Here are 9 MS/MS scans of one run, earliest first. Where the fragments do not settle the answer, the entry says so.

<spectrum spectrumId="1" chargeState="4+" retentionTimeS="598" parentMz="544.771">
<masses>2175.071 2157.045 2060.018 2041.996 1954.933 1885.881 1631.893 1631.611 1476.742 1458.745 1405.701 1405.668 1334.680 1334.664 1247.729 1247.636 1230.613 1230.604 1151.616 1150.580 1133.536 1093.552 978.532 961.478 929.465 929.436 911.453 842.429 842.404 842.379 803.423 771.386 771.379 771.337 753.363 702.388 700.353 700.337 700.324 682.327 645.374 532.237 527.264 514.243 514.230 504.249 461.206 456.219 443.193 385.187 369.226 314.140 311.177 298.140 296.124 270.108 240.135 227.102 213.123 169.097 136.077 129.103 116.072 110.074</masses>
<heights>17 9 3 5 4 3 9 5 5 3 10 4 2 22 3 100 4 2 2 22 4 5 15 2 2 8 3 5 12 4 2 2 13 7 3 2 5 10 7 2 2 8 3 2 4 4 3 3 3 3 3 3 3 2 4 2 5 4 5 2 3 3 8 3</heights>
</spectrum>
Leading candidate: APESFPAAASPGDSATGHRRPP
How sure: almost certain, 99%
Monoisotopic mass: 2175.0457 Da
Matched intensity: 68%
Measured neutral mass: 2175.055 Da
Peak assignments: imm. H = 110.07, y1 = 116.07, b2 = 169.10, y2 = 213.12, int(PE) = 227.10, int(PAA) = 240.14, int(PGD) = 270.11, b3 = 298.14, y3 = 369.23, int(PESF) = 461.21, a5 = 504.25, b5-H2O = 514.23, b5 = 532.24, b7-H2O = 682.33, b7 = 700.32, y6-NH3 = 702.39, b8-H2O = 753.36, b8 = 771.38, y7-NH3 = 803.42, b9 = 842.40, b10 = 929.44, y9-NH3 = 961.48, y9 = 978.53, y10 = 1093.55, y11-NH3 = 1133.54, y11 = 1150.58, y12-NH3 = 1230.60, y12 = 1247.64, y13 = 1334.66, y14 = 1405.70, y15-H2O = 1458.75, y15 = 1476.74

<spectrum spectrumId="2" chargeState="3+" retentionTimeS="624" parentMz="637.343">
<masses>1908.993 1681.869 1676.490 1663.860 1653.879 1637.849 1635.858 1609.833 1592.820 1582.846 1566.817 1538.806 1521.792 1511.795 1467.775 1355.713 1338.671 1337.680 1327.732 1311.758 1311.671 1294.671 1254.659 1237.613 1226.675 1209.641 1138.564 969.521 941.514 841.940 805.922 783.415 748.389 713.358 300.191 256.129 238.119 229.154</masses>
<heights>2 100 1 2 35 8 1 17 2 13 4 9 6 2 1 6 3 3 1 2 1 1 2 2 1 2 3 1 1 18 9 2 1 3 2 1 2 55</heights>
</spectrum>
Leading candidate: TPARASEARSQVTPSAAPL
How sure: highly likely, 90%
Monoisotopic mass: 1909.0017 Da
Matched intensity: 72%
Measured neutral mass: 1909.007 Da
Peak assignments: y2 = 229.15, int(PSA-H2O) = 238.12, int(PSA) = 256.13, y3 = 300.19, b7 = 713.36, b16++ = 805.92, b11-NH3 = 1138.56, b12-NH3 = 1237.61, b12 = 1254.66, b13-H2O = 1337.68, b13-NH3 = 1338.67, b13 = 1355.71, b15-H2O = 1521.79, b16-H2O = 1592.82, a17 = 1653.88, b17-H2O = 1663.86, b17 = 1681.87

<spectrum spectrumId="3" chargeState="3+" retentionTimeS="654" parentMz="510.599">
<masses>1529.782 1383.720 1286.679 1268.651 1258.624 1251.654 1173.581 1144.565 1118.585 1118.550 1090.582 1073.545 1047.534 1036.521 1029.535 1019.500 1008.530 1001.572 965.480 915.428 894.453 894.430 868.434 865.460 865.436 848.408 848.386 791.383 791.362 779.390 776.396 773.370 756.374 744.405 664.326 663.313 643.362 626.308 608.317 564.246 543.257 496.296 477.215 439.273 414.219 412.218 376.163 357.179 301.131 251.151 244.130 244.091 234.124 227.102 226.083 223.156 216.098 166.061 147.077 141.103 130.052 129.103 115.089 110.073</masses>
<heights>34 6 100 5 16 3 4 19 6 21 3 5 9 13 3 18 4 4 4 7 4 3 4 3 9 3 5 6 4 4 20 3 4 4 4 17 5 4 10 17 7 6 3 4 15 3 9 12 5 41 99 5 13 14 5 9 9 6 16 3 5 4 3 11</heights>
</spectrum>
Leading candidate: LHYETFGKAAPAPQ
How sure: almost certain, 99%
Monoisotopic mass: 1528.7674 Da
Matched intensity: 44%
Measured neutral mass: 1528.775 Da
Peak assignments: imm. H = 110.07, y1-NH3 = 130.05, y1 = 147.08, a2 = 223.16, y2-NH3 = 227.10, y2 = 244.13, b2 = 251.15, y4 = 412.22, b3 = 414.22, b4 = 543.26, b11++ = 608.32, b6-H2O = 773.37, b6 = 791.36, b7 = 848.39, b9-H2O = 1029.54, b9 = 1047.53, b10 = 1118.55, b12-H2O = 1268.65, b13 = 1383.72, precursor = 1529.78

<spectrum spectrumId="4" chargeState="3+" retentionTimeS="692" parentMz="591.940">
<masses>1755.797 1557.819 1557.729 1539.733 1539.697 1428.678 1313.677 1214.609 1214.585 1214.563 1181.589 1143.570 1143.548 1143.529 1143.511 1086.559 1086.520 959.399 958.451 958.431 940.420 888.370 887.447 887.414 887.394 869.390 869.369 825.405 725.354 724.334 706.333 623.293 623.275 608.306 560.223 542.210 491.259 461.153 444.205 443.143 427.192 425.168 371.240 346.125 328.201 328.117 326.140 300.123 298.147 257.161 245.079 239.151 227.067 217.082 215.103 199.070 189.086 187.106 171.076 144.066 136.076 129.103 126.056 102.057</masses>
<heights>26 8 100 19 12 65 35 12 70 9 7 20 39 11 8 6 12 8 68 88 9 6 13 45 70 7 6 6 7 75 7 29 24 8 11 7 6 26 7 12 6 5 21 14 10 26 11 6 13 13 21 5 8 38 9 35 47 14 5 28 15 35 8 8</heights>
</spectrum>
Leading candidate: DTEDVAGKAYTGREFD
How sure: almost certain, 99%
Monoisotopic mass: 1772.7853 Da
Matched intensity: 66%
Measured neutral mass: 1772.798 Da
Peak assignments: imm. E = 102.06, imm. Y = 136.08, a2 = 189.09, b2-H2O = 199.07, int(DV) = 215.10, b2 = 217.08, int(ED-H2O) = 227.07, int(ED) = 245.08, int(AGK) = 257.16, b3-H2O = 328.12, int(AGKA) = 328.20, b3 = 346.13, b4-H2O = 443.14, b9++ = 444.21, b4 = 461.15, b5-H2O = 542.21, b5 = 560.22, y5 = 623.28, y13-NH3++ = 706.33, y6 = 724.33, y7 = 887.39, b9 = 887.41, y8-H2O = 940.42, y8 = 958.43, y9 = 1086.52, y10 = 1143.55, y11 = 1214.59, y13 = 1428.68, y14-H2O = 1539.70, y14 = 1557.73

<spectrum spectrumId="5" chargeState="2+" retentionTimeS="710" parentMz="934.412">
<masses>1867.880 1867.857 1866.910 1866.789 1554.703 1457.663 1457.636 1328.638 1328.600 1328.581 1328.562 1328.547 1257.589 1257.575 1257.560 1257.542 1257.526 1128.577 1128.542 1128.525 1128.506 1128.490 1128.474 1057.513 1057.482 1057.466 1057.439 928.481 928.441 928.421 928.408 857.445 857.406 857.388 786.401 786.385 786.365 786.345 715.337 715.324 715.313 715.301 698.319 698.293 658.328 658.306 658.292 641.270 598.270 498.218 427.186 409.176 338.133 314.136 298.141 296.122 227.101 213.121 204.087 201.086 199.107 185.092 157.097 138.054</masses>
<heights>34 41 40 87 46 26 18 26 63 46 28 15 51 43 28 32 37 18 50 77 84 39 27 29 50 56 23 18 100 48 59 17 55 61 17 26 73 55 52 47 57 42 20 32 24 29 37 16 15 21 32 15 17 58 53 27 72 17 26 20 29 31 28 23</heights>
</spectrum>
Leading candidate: SPEPEAEAEAAAGPGPCER
How sure: almost certain, 99%
Monoisotopic mass: 1866.8054 Da
Matched intensity: 33%
Measured neutral mass: 1866.809 Da
Peak assignments: a2 = 157.10, b2 = 185.09, b3-H2O = 296.12, int(PEA) = 298.14, b3 = 314.14, int(PEAEA) = 498.22, y6-NH3 = 641.27, y6 = 658.29, y7-NH3 = 698.29, y7 = 715.32, y8 = 786.37, y9 = 857.39, y10 = 928.42, y11 = 1057.47, y12 = 1128.51, y13 = 1257.56, y14 = 1328.58, y15 = 1457.64, y16 = 1554.70

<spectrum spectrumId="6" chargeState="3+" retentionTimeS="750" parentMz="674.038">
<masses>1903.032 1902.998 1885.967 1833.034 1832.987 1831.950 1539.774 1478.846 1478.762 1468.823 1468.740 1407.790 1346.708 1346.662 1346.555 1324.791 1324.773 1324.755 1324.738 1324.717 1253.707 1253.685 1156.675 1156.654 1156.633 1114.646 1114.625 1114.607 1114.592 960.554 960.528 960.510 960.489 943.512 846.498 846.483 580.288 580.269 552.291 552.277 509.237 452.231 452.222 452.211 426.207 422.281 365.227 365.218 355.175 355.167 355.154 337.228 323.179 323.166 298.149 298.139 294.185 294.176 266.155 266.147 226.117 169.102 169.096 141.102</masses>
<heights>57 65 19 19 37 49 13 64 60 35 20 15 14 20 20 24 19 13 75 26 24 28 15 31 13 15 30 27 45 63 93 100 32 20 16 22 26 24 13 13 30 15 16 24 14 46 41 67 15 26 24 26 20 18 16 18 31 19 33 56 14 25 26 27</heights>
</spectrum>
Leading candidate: APPVPPVKPGAGAANPGPAEGAV-[Amidated]
How sure: about even, 60%
Measured neutral mass: 2019.092 Da
Peak assignments: a2 = 141.10, b2 = 169.10, b3 = 266.15, b4 = 365.22, b22-H2O++ = 943.51, b15 = 1324.74, b21 = 1832.99, b22-H2O = 1885.97

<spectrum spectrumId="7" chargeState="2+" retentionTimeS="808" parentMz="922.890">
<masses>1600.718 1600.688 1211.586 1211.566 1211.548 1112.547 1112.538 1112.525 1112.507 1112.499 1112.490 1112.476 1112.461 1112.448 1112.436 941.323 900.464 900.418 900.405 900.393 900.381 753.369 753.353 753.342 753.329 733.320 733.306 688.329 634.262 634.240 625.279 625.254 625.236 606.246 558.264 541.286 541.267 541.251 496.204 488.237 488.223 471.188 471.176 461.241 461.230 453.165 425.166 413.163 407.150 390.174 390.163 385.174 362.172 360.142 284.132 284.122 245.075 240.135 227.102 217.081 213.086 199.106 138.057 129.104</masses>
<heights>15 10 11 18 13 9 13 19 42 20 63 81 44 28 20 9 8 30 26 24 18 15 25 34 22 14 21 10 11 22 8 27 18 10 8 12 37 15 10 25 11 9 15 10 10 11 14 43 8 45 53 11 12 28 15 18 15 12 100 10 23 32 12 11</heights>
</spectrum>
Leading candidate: DEPEYVPDPDAEKPED
How sure: highly likely, 90%
Monoisotopic mass: 1843.7636 Da
Matched intensity: 20%
Measured neutral mass: 1843.765 Da
Peak assignments: a2 = 217.08, b2 = 245.08, y3 = 360.14, b4-H2O = 453.17, b4 = 471.18, y4 = 488.24, a5 = 606.25, b5 = 634.24, b6 = 733.31, y8 = 900.39, y10 = 1112.48, y11 = 1211.55, y14 = 1600.69

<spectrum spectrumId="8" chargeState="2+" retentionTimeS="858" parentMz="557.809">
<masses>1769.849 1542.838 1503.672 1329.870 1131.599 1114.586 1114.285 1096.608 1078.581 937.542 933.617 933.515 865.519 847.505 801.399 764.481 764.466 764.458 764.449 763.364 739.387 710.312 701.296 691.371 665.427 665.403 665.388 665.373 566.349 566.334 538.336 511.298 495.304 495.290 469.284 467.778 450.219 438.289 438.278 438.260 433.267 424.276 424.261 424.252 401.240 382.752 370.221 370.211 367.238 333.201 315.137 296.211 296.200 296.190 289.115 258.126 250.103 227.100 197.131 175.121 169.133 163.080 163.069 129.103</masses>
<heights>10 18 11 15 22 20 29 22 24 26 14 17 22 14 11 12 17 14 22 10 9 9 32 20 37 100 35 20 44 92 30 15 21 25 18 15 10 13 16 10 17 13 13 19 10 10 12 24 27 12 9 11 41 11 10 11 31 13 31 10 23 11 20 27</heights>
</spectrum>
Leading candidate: PVVAAGAVVTSSG
How sure: almost certain, 99%
Monoisotopic mass: 1113.6030 Da
Matched intensity: 38%
Measured neutral mass: 1113.603 Da
Peak assignments: y2 = 163.07, a2 = 169.13, b2 = 197.13, y3 = 250.10, b3 = 296.20, b4 = 367.24, b5 = 438.28, y5 = 450.22, b6 = 495.29, a7 = 538.34, b7 = 566.33, b8 = 665.40, b9 = 764.47, y10-H2O = 801.40, b10-H2O = 847.51, b10 = 865.52

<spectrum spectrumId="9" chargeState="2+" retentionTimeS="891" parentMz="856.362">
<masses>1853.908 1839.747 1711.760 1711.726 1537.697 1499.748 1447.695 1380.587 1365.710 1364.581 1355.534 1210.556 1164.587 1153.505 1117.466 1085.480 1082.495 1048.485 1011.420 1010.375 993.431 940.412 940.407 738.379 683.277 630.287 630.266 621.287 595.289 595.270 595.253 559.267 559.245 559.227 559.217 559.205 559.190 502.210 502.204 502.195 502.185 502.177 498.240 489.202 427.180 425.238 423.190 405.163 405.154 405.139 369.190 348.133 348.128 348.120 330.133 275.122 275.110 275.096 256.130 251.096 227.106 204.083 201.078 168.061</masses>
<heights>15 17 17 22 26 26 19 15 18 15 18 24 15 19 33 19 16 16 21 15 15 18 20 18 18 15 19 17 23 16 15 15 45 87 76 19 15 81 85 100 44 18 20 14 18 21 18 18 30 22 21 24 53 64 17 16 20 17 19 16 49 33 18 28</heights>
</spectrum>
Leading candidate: SPEPEAEAEAAAGPGPCE
How sure: highly likely, 90%
Monoisotopic mass: 1710.7043 Da
Matched intensity: 25%
Measured neutral mass: 1710.709 Da
Peak assignments: y3 = 348.12, y4 = 405.14, int(EPEA) = 427.18, y5 = 502.20, y6 = 559.22, y7 = 630.27, y8-H2O = 683.28, b9 = 940.41, b10-H2O = 993.43, b10 = 1011.42, b12 = 1153.51, b15 = 1364.58, y15-H2O = 1380.59

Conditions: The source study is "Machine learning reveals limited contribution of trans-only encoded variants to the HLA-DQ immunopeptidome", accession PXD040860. Sample source (organism): Homo sapiens. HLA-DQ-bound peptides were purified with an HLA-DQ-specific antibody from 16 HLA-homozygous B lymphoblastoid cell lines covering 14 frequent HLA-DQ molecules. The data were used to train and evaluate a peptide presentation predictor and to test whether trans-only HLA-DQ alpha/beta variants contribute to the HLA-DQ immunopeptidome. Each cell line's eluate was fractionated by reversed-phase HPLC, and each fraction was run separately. Sample details: run type: fraction series; strain: IHW09090; material: HLA-homozygous B lymphoblastoid cells; medium: RPMI with 15% fetal bovine serum and sodium pyruvate; extract: HLA-DQ-bound peptides (SPVL3 antibody affinity eluate); fraction: RP-HPLC fraction 18. No protease digestion was performed before the peptides were measured. The spectra were recorded on TripleTOF 5600.